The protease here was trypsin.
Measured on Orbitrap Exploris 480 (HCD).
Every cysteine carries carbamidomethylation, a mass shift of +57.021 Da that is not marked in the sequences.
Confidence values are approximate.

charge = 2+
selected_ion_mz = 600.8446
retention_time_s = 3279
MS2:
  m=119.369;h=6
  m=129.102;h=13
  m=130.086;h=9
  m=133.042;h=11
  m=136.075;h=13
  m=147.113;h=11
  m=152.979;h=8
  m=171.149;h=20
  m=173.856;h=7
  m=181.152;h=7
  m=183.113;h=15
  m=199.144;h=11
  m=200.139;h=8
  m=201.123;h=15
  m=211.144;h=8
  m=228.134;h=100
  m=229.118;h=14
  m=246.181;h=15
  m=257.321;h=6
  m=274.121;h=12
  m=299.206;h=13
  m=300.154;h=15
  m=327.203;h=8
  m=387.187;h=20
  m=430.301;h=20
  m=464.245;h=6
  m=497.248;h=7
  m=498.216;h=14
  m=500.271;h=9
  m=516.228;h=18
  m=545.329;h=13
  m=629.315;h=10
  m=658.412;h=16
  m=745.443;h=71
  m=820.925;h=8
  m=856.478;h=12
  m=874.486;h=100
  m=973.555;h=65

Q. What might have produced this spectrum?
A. AGVVESLDALVK [confident, 99%]

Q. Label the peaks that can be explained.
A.
| m/z | ion |
|---|---|
| 147.113 | y1 |
| 246.181 | y2 |
| 430.301 | y4 |
| 545.329 | y5 |
| 658.412 | y6 |
| 745.443 | y7 |
| 874.486 | y8 |
| 973.555 | y9 |
| 228.134 | b3 |
| 327.203 | b4 |
| 129.102 | y1-H2O |
| 130.086 | y1-NH3 |
| 856.478 | y8-H2O |
| 200.139 | a3 |
| 299.206 | a4 |
| 171.149 | VV-CO internal |
| 183.113 | SL-H2O internal |
| 199.144 | VV internal |
| 201.123 | SL internal |
| 229.118 | VE internal |
| 300.154 | LDA internal |
| 387.187 | SLDA internal |

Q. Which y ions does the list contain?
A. y1, y2, y4, y5, y6, y7, y8 and y9.

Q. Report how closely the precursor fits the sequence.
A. Calculated m/z 600.8454 implies an error of -1.3 ppm.

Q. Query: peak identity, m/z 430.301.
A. For m/z 430.301, the assignment is y4: the last 4 residues (ALVK), charge 1+.